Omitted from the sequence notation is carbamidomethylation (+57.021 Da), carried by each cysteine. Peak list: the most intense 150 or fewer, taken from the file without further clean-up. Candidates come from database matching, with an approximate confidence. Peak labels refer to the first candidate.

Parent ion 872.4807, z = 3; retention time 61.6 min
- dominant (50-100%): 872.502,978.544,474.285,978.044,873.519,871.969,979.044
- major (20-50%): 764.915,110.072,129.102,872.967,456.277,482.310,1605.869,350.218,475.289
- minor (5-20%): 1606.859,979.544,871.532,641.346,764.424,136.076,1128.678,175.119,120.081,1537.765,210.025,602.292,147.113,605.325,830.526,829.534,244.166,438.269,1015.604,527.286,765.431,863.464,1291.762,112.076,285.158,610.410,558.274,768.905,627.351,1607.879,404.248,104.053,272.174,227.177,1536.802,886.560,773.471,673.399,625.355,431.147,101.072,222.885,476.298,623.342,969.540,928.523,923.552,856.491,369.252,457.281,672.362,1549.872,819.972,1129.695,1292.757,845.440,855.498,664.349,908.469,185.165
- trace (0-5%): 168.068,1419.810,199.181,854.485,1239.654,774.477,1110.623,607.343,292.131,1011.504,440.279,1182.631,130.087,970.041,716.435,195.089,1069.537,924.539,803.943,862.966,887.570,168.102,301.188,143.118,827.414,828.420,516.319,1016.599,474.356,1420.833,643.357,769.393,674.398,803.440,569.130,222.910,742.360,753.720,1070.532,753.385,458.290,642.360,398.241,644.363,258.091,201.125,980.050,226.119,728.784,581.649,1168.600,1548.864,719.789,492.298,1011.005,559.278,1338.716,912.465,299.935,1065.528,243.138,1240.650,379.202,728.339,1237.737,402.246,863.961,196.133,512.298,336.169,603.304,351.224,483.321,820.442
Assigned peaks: 978.544 y16++ isotope, 978.044 y16++, 979.044 y16++ 2nd isotope, 110.072 Imm-H, 482.310 y4, 1605.869 y13, 350.218 internal VLH, 1606.859 y13 isotope, 979.544 y16++ 3rd isotope, 136.076 Imm-Y, 1128.678 y9, 175.119 y1, 120.081 Imm-F, 1015.604 y8, 863.464 y14-NH3++, 1291.762 y10, 610.410 y5, 272.174 y2, 886.560 y7, 773.471 y6, 101.072 Imm-Q, 969.540 y16-NH3++, 928.523 y15++, 856.491 b8-NH3, 1292.757 y10 isotope, 855.498 b8-H2O, 1419.810 y11, 774.477 y6 isotope, 970.041 y16-NH3++ isotope, 803.943 y13++ isotope, 862.966 y14-H2O++, 887.570 y7 isotope, 1016.599 y8 isotope, 643.357 b6-H2O, 803.440 y13++, 201.125 b2, 1548.864 y12, 863.961 y14-NH3++ isotope, 351.224 internal VLH isotope
Interpretation: SINFAKVLHGEQYLELYKPLPR 0.99
Source protein: Peroxisomal multifunctional enzyme type 2 (HSD17B4, P51659) | Organism: Homo sapiens | Order taken from the database: S1-I2, N3-K6, L8-H9, P19-L20

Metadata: The sample derives from Homo sapiens. Sample details: material: liver tissue; method: LC-MS/MS, Q Exactive HF. For these spectra the fragmentation method was HCD.